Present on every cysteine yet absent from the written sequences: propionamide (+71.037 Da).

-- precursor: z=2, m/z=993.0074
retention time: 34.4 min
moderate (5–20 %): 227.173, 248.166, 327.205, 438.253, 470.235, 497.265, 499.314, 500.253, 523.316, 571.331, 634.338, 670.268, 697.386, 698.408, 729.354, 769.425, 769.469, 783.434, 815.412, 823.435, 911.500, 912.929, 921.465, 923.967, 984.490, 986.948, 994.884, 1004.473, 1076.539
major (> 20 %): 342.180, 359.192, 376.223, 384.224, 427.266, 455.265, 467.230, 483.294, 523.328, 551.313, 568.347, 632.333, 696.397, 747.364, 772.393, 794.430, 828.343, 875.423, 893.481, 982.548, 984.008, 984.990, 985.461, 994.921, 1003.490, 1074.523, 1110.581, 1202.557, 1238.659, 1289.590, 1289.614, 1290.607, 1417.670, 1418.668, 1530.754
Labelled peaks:
376.223: y3 +QTK
632.333: y6 +GAQ
747.364: y7 +S(+27.99)
875.423: y8 +Q
1003.490: y9 +Q
1074.523: y10 +A
1202.557: y11 +Q
1289.614: y12 +S
1417.670: y13 +Q
1530.754: y14 +L
342.180: b4
455.265: b5 +L
568.347: b6 +L
696.397: b7 +Q
783.434: b8 +S
911.500: b9 +Q
982.548: b10 +A
1110.581: b11 +Q
1238.659: b12 +Q
359.192: y3-NH3
729.354: y7-H2O
985.461: y9-H2O
551.313: b6-NH3
893.481: b9-H2O
427.266: a5
984.008: p-H2O++
984.490: p-NH3++
384.224: int. AAQL
483.294: int. QLLQ
984.990: p-NH3++ iso1
1290.607: y12 iso1
1418.668: y13 iso1
Best candidate: AAAQLLQSQAQQS(+27.99)GAQQTK
Assignment confidence: good
Formula: C81H137N27O31
Calculated monoisotopic mass: 1983.9974 Da
Error: +1.4 ppm
Intensity explained: 69%
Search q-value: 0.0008
Protein match: Septin-11 (SEPTIN11, Q9NVA2)
Precursor neutral mass: 1984.000 Da

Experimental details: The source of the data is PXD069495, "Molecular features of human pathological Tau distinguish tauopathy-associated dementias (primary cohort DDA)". The material is from Homo sapiens. Recorded for this sample: material: cerebral cortex; clinical group: chronic traumatic encephalopathy; extract: sarkosyl-insoluble fraction. Proteins were subjected to digestion with trypsin. These spectra were measured on timsTOF Pro.